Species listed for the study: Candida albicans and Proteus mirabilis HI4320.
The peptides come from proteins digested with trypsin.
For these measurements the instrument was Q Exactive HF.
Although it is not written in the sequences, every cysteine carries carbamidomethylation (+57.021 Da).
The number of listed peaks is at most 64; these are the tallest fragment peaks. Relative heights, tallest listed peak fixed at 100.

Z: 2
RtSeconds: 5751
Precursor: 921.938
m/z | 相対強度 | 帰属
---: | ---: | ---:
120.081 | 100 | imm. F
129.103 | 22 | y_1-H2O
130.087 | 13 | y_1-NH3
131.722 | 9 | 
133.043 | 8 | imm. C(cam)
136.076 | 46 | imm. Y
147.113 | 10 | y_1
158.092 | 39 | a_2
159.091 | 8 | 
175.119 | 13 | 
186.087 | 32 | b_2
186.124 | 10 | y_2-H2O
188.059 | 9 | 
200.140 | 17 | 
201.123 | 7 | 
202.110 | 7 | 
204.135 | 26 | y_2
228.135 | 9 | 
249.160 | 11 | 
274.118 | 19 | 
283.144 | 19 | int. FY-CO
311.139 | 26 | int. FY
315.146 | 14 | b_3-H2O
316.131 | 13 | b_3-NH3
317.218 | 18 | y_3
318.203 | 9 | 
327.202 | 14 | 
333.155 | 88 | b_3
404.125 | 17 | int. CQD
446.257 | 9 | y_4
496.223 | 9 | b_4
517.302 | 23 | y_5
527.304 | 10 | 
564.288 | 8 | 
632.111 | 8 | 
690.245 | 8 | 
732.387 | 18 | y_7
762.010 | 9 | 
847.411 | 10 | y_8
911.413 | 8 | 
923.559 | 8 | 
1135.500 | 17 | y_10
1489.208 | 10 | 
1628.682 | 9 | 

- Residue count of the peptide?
  Residue count: 16.

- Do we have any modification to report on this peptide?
  No modifications to list.

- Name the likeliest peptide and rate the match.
  1) NAFYLVCQDSQAELGK (confidence 99%)

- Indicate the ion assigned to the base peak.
  The signal at m/z 120.081 corresponds to imm. F, namely the immonium ion of phenylalanine.

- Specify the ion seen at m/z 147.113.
  It is y_1 at m/z 147.113: the last residue (K), charge 1+.